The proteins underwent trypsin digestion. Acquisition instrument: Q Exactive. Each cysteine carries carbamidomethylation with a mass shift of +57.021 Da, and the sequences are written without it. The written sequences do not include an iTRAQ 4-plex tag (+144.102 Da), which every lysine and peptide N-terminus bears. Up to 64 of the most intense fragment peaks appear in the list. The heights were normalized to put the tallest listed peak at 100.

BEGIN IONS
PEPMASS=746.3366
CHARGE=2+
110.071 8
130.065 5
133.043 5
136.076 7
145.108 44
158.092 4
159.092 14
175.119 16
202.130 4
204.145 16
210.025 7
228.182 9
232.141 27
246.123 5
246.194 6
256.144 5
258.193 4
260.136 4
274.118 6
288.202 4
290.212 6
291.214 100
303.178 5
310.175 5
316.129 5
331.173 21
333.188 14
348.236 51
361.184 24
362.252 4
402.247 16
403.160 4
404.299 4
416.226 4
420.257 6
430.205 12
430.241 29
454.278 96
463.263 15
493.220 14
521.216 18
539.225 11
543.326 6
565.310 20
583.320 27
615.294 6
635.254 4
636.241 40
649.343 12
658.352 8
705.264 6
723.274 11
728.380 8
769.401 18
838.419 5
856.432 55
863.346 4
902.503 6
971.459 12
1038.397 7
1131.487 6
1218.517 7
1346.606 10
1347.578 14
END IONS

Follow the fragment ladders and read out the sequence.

Precursor record: m/z 746.3366 | charge 2+ | neutral mass 1490.659 Da.

y ladder, starting at 19.018 for water plus a proton, read from the C-terminus:
y1 291.214: +272.196 = K(+144.10)
y2 454.278: +163.064 = Y
y3 583.320: +129.042 = E
y4 769.401: +186.081 = W
y5 856.432: +87.031 = S
y6 971.459: +115.027 = a mass that would fit D
y7 1131.487: +160.028 = C(+57.02)
Last y ion to whole peptide (MH+): 360.18 = a mass that would fit D + T, or E + S, after taking off the terminal +144.10

b ladder (N-terminus first), start = proton (1.007):
b1 232.141: +231.134 = S with the terminal +144.10
b2 361.184: +129.043 = E
b3 521.216: +160.032 = C(+57.02)
b4 636.241: +115.025 = a mass that would fit D
b5 723.274: +87.033 = S
b7 1038.397: +315.123 = a mass that would fit E + W
MH+ minus water minus the last b ion: 435.26 = a mass that would fit K(+144.10) + Y

Together the steps give SEC[115.025]SWEYK, with each open stretch written as its mass.

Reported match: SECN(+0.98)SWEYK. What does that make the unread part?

115.025: N(+0.98), 115.027 by calculation
Its calculated mass is 1490.659 Da, and the precursor gives 1490.659.

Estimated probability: 99%
Assignments:
- y1, 291.214
- y2, 454.278
- y3, 583.320
- y4, 769.401
- y5, 856.432
- y6, 971.459
- y7, 1131.487
- b1, 232.141
- b2, 361.184
- b3, 521.216
- b4, 636.241
- b5, 723.274
- b7, 1038.397
- y3-H2O, 565.310
- y5-H2O, 838.419
- b5-H2O, 705.264
- a1, 204.145
- a2, 333.188
- a3, 493.220
- internal SW-CO, 246.123
- internal SW, 274.118
- internal WE, 316.129
- internal SWE, 403.160
- C(cam) immonium, 133.043
- Y immonium, 136.076
- W immonium, 159.092
- tag ion, 145.108